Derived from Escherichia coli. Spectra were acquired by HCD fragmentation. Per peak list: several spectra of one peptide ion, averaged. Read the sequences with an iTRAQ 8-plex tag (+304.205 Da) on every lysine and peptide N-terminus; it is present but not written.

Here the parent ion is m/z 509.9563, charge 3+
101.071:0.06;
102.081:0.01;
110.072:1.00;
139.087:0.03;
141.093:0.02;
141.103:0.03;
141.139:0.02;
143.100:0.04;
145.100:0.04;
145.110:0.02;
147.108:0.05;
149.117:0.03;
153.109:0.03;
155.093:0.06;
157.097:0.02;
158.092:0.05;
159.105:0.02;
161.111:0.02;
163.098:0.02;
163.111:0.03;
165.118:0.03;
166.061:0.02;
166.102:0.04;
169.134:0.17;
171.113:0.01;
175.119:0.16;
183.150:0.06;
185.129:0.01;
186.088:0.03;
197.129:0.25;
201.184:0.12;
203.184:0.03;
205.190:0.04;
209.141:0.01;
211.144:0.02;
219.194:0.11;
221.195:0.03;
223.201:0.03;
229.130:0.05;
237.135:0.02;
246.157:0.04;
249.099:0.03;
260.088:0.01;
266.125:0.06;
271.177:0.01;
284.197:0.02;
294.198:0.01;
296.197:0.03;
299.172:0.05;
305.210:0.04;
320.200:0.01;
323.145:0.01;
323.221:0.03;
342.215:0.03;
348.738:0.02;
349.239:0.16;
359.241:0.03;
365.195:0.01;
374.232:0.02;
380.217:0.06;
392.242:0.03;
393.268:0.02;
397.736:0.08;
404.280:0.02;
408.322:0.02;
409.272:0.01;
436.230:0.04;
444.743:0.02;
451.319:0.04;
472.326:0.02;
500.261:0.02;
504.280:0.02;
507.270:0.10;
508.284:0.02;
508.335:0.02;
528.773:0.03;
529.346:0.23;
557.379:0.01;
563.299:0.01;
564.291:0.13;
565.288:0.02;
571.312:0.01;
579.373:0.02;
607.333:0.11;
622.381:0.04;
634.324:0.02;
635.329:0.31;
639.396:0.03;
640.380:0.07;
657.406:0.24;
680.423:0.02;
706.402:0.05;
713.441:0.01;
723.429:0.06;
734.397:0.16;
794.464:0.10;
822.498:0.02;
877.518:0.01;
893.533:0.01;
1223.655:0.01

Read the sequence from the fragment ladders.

A neutral mass of 1526.847 Da follows from the precursor at m/z 509.9563 with charge 3+.

y series, C-terminal end first, starting from the mass of water plus a proton (19.018):
y1 175.119: +156.101 = R
y2 246.157: +71.038 = A
y3 359.241: +113.084 = L/I
y4 472.326: +113.085 = L/I
y5 529.346: +57.020 = G
y6 657.406: +128.060 = Q
y7 794.464: +137.058 = H
y8 893.533: +99.069 = V
Delta (MH+ - last y): 634.32 = residues left unassigned

Starting from a proton (1.007), the b series reads from the N-terminus:
b1 392.242: +391.235 = S with the terminal +304.21
b2 507.270: +115.028 = D
b3 564.291: +57.021 = G
b4 635.329: +71.038 = A
b5 734.397: +99.068 = V

The match is the peptide SDGAVHQGIIAR. Its calculated mass is 1526.847 Da. The ladders do not distinguish L from I.

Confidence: very high, 99%
Explained peaks: 101.071 -> immonium Q, 110.072 -> immonium H, 158.092 -> y_1-NH3, 171.113 -> internal AV, 175.119 -> y_1, 185.129 -> internal IA, 186.088 -> internal QG, 209.141 -> internal VH-CO, 229.130 -> y_2-NH3, 237.135 -> internal VH, 246.157 -> y_2, 266.125 -> internal HQ, 284.197 -> internal GII, 299.172 -> internal QGI, 305.210 -> intact tag, 323.145 -> internal HQG, 342.215 -> y_3-NH3, 359.241 -> y_3, 365.195 -> internal VHQ, 392.242 -> b_1, 397.736 -> y_7^2, 436.230 -> b_6^2, 472.326 -> y_4, 500.261 -> b_7^2, 504.280 -> precursor-NH3^3, 507.270 -> b_2, 528.773 -> b_8^2, 529.346 -> y_5, 564.291 -> b_3, 565.288 -> b_3 iso1, 607.333 -> a_4, 635.329 -> b_4, 640.380 -> y_6-NH3, 657.406 -> y_6, 706.402 -> a_5, 734.397 -> b_5, 794.464 -> y_7, 893.533 -> y_8